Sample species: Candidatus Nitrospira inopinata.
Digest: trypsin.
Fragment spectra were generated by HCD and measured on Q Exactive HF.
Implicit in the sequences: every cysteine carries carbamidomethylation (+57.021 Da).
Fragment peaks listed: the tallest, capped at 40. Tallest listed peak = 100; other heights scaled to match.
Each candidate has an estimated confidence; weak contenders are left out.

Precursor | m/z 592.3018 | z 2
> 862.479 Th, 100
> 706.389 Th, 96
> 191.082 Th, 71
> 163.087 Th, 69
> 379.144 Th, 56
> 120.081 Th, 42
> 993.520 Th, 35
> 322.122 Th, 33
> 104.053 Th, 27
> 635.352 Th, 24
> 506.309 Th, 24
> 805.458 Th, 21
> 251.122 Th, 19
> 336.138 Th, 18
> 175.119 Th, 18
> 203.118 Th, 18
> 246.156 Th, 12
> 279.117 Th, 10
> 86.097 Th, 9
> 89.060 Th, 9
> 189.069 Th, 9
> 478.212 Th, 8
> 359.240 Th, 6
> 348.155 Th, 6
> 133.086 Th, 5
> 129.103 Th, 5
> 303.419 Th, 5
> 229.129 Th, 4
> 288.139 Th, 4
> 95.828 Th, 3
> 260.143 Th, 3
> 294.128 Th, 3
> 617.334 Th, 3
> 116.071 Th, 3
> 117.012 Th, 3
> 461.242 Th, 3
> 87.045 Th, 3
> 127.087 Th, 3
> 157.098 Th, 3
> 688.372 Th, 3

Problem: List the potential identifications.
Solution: (+43.01)-FMGVAEFLAR (very likely)

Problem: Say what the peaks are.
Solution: L/I immonium 86.097; M immonium 104.053; F immonium 120.081; internal GV-CO 129.103; internal GV 157.098; a1 163.087; y1 175.119; internal MG 189.069; b1 191.082; y2-NH3 229.129; y2 246.156; internal MGV 288.139; a2 294.128; b2 322.122; internal AEF 348.155; y3 359.240; b3 379.144; internal AEFL 461.242; b4 478.212; y4 506.309; y5 635.352; y6-H2O 688.372; y6 706.389; y7 805.458; y8 862.479; y9 993.520

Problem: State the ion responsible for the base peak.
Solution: The ion y8 gives the peak at m/z 862.479; it corresponds to the last 8 residues (GVAEFLAR), charge 1+.